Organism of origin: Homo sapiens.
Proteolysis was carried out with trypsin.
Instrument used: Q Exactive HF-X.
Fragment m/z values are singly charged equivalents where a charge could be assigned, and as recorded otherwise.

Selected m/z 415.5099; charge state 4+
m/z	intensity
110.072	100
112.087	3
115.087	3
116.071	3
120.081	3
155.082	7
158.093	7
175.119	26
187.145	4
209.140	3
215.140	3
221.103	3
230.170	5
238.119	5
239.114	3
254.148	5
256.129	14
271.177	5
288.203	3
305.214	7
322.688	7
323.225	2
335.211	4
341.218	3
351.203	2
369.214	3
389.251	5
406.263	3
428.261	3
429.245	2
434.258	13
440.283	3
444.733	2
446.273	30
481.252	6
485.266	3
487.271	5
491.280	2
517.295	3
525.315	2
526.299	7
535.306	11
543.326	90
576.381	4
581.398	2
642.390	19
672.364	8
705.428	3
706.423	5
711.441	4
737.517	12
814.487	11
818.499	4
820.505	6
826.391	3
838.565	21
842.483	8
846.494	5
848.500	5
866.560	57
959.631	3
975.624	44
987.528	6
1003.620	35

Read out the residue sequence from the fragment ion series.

Since the precursor at m/z 415.5099 has charge 4+, its neutral mass is 1658.010 Da.

Stepping through the y ions from the C-terminus, beginning from water plus a proton (19.018):
y1 175.119: +156.101 = R
y2 288.203: +113.084 = L/I
y3 389.251: +101.048 = T
y4 446.273: +57.022 = G
y5 543.326: +97.053 = P
Mass difference, last y ion to MH+: 1115.69 = residues not identified by this step

The b ladder begins at 1.007 (a proton) and is read from the N-terminus:
b1 737.517: +736.510 = K(+304.21) with the terminal +304.21
b2 866.560: +129.043 = E
b3 1003.620: +137.060 = H

The complement of y 543.326 lies 113.08 from b 1003.620: L/I

The spectrum is assigned to (+304.21)-K(+304.21)EHIPGTLR, calculated mass 1658.012 Da. Telling L from I takes more than these masses.

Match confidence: 99%
Fragment assignments: 110.07 (imm. H); 543.33 (y5); 866.56 (b2); 975.62 (a3); 1003.62 (b3); 446.27 (y4); 175.12 (y1); 838.57 (a2); 256.13 (internal PGT); 737.52 (b1); 526.30 (y5-NH3); 305.21 (cleaved tag); 158.09 (y1-NH3); 155.08 (internal PG); 389.25 (y3); 271.18 (y2-NH3); 238.12 (internal PGT-H2O); 335.21 (b3+++); 187.15 (internal TL-CO); 369.21 (internal IPGT); 288.20 (y2); 428.26 (y4-H2O); 112.09 (imm. R-NH3); 215.14 (internal TL); 525.32 (y5-H2O); 429.25 (y4-NH3)